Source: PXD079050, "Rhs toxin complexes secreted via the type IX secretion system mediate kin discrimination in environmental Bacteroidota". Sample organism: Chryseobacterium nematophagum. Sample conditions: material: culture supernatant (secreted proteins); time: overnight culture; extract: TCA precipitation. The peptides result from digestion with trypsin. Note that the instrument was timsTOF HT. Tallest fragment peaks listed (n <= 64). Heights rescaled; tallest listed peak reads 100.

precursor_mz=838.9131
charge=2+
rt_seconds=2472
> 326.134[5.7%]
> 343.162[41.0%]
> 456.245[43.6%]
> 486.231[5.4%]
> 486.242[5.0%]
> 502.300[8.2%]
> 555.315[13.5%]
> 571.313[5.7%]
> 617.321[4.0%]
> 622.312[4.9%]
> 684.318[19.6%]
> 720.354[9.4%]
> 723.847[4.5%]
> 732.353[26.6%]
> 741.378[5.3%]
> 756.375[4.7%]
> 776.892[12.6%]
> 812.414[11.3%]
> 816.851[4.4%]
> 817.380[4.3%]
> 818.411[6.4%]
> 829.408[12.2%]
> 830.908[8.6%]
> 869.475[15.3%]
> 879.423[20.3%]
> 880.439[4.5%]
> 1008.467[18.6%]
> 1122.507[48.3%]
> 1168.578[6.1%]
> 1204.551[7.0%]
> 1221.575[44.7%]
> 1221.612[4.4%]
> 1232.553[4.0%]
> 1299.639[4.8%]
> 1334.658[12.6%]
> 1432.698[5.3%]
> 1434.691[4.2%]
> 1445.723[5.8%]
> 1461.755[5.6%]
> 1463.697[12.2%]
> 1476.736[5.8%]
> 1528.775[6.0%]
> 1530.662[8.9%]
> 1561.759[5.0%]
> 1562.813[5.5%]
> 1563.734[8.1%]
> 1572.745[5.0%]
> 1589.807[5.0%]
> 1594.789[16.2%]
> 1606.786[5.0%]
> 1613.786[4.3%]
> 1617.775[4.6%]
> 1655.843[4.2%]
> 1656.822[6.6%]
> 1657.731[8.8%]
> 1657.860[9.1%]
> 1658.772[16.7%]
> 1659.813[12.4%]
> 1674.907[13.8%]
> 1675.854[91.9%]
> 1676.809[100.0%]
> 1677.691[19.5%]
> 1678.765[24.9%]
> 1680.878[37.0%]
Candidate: NVEIVNEFDDNQIK - confident, 99%
Modified residues: none
Mass error: +3.8 ppm
Intensity explained: 45%
Cleavages seen: 9 of 13
Precursor neutral mass: 1675.812 Da
Matched peaks: 502.30 is y4, 617.32 is y5, 732.35 is y6, 879.42 is y7, 1008.47 is y8, 1122.51 is y9, 1221.58 is y10, 1334.66 is y11, 1463.70 is y12, 343.16 is b3, 456.25 is b4, 555.32 is b5, 1204.55 is y10-NH3, 723.85 is y12-NH3 2+, 326.13 is b3-NH3, 1676.81 is precursor